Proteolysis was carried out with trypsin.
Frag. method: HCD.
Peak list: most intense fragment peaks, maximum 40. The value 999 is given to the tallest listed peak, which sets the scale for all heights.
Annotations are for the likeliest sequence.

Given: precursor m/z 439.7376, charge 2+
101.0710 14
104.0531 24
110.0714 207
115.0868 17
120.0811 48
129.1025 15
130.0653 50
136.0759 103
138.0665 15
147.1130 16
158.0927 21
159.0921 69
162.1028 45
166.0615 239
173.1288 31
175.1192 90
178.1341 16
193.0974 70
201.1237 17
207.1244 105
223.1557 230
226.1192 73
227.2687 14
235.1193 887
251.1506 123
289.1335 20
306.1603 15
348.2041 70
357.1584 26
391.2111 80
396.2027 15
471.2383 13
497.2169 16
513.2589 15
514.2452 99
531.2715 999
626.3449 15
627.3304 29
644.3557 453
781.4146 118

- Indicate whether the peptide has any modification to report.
  No reportable modification.

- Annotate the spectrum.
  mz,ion
175.1192,y1
306.1603,y2
531.2715,y4
644.3557,y5
781.4146,y6
391.2111,y6^2
235.1193,b2
348.2041,b3
158.0927,y1-NH3
289.1335,y2-NH3
513.2589,y4-H2O
514.2452,y4-NH3
627.3304,y5-NH3
207.1244,a2
223.1557,internal HI-CO
226.1192,internal PQ
251.1506,internal HI
357.1584,internal PQM
101.0710,immonium Q
104.0531,immonium M
110.0714,immonium H

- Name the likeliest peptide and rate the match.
  PHIPQMR
Conf.: 99%